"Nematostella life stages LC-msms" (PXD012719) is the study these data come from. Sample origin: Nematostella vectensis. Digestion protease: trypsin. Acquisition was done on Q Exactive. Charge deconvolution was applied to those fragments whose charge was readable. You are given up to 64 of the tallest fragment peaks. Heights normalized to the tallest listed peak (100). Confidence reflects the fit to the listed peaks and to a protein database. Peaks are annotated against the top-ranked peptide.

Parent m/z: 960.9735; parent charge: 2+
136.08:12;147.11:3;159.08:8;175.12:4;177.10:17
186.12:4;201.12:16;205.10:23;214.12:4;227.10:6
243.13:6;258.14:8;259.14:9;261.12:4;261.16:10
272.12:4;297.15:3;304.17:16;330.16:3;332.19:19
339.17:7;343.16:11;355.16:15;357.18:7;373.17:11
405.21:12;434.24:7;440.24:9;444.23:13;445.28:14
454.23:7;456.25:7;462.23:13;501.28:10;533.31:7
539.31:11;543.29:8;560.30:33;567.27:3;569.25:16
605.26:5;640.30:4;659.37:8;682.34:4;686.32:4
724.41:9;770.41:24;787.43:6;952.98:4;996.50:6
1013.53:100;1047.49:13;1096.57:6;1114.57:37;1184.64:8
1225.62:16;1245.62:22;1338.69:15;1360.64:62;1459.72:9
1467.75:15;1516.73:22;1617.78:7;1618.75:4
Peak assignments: 147.11 (y1+), 261.16 (y2+), 332.19 (y3+), 445.28 (y4+), 560.30 (y5+), 659.37 (y6+), 787.43 (y7+), 1013.53 (y9+), 1114.57 (y10+), 1245.62 (y11+), 1360.64 (y12+), 1459.72 (y13+), 1516.73 (y14+), 1617.78 (y15+), 205.10 (b2+), 304.17 (b3+), 405.21 (b4+), 462.23 (b5+), 770.41 (y7-NH3+), 996.50 (y9-NH3+), 1096.57 (y10-H2O+), 444.23 (b5-H2O+), 543.29 (b6-H2O+), 177.10 (a2+), 434.24 (a5+), 159.08 (int TG), 201.12 (int VT), 227.10 (int PE), 258.14 (int VTG), 272.12 (int GVD), 339.17 (int EQV-H2O), 343.16 (int QVD), 355.16 (int PEQ), 357.18 (int EQV), 373.17 (int TGVD), 454.23 (int PEQV), 456.25 (int QVDI), 569.25 (int PEQVD)
ID: GFVTGVDMTPEQVDIANK
Match probability: 99%
Precursor mass error: +1.3 ppm | Matched intensity: 77% | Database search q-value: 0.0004 | Protein match: Arsenite methyltransferase (NEMVEDRAFT_v1g61262, A7RZB0) | Residues: 39-56 | Species: Nematostella vectensis